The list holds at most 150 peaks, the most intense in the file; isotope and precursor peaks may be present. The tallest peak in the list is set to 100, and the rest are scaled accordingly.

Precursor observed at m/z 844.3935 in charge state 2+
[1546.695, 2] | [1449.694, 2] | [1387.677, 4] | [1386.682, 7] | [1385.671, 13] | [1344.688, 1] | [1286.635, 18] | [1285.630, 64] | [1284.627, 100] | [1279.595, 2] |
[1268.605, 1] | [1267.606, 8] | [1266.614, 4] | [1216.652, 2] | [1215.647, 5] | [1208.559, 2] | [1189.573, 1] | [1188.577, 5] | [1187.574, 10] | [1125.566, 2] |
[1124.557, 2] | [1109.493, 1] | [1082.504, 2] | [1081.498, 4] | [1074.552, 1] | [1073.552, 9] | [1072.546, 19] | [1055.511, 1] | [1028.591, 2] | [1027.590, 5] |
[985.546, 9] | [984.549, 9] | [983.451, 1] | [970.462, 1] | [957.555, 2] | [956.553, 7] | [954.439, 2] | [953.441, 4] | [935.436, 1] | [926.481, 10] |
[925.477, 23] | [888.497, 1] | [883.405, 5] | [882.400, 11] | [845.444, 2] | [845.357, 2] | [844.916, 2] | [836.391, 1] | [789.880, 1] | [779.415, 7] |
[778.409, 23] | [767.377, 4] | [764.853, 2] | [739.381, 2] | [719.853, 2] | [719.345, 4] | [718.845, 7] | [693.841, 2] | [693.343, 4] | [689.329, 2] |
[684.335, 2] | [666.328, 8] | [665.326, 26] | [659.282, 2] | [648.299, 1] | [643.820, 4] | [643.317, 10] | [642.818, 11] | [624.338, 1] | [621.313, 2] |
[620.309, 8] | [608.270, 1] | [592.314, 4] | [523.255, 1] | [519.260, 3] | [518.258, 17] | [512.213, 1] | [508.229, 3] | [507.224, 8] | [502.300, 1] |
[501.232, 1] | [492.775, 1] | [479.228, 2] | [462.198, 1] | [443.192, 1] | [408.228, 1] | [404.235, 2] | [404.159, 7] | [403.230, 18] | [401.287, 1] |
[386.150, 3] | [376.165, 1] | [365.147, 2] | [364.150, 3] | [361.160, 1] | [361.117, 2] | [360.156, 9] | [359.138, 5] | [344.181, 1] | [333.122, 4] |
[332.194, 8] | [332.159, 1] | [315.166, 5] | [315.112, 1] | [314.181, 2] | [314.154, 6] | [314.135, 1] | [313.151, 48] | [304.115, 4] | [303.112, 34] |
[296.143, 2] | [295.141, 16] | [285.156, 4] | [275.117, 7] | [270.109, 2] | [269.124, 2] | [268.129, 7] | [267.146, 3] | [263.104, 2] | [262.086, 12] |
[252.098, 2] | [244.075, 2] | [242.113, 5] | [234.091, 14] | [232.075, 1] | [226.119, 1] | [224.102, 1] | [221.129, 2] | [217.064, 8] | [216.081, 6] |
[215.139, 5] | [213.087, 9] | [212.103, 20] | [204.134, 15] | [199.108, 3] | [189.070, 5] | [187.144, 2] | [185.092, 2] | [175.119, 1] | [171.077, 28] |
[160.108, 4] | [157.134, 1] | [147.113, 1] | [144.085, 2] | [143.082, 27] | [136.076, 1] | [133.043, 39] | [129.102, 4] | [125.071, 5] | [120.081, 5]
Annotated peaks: Imm-F at 120.081 | b2-H2O at 125.071 | y1-H2O at 129.102 | Imm-C(cam) at 133.043 | b2 at 143.082 | b2+i at 144.085 | y1 at 147.113 | int(PD-CO) at 185.092 | int(TP) at 199.108 | y2 at 204.134 | int(PD) at 213.087 | int(AC(cam)) at 232.075 | int(C(cam)T-CO) at 234.091 | int(C(cam)T-H2O) at 244.075 | int(C(cam)T) at 262.086 | int(DF) at 263.104 | a3 at 275.117 | b3 at 303.112 | b3+i at 304.115 | int(TPD) at 314.135 | y3-H2O at 314.181 | int(AC(cam)T-H2O) at 315.112 | y3-NH3 at 315.166 | y3 at 332.194 | int(AC(cam)T) at 333.122 | int(C(cam)TP) at 359.138 | int(PDF) at 360.156 | int(PDF)+i at 361.160 | a4 at 376.165 | b4-H2O at 386.150 | y4 at 403.230 | b4 at 404.159 | y4+i at 404.235 | int(FFL) at 408.228 | int(FDAQ) at 462.198 | y5-NH3 at 501.232 | int(PDFF) at 507.224 | int(PDFF)+i at 508.229 | y5 at 518.258 | y5+i at 519.260 | int(DFFL) at 523.255 | int(PDFFL) at 620.309 | int(PDFFL)+i at 621.313 | y11^2 at 642.818 | y11^2+i at 643.317 | y11^2+2i at 643.820 | y6-NH3 at 648.299 | y6 at 665.326 | y6+i at 666.328 | y12-H2O^2 at 684.335 | y12^2 at 693.343 | y12^2+i at 693.841 | int(PDFFLF) at 767.377 | y7 at 778.409 | y7+i at 779.415 | y8 at 925.477 | y8+i at 926.481 | y9-NH3 at 1055.511 | y9 at 1072.546 | y9+i at 1073.552 | y9+2i at 1074.552 | y10 at 1187.574 | y10+i at 1188.577 | y10+2i at 1189.573 | y11-H2O at 1266.614 | y11-NH3 at 1267.606 | y11-NH3+i at 1268.605 | y11 at 1284.627 | y11+i at 1285.630 | y11+2i at 1286.635 | y12 at 1385.671 | y12+i at 1386.682 | y12+2i at 1387.677
Plausible peptides:
- AAC(cam)TPDFFLFDAQGK, probability 0.99
Precursor mass error: +0.7 ppm
Bonds covered: 13 of 14
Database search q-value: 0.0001
From protein: Sll1289 protein (sll1289, P73178)
Position in protein: 119-133
Protein's organism: Synechocystis sp.
Order not fixed by the main ion series: none

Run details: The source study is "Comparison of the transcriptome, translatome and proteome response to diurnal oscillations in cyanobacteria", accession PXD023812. The biological material was derived from Synechocystis sp. PCC 6803 substr. GT-I. Sample details: strain: PCC 6803 substrain GT-I; material: cells; medium: BG-11; setting: turbidostat photobioreactor, artificial day-night light regime, 7% CO2. Peptides were generated by digestion with trypsin. The instrument was Q Exactive HF, and the fragmentation method was HCD.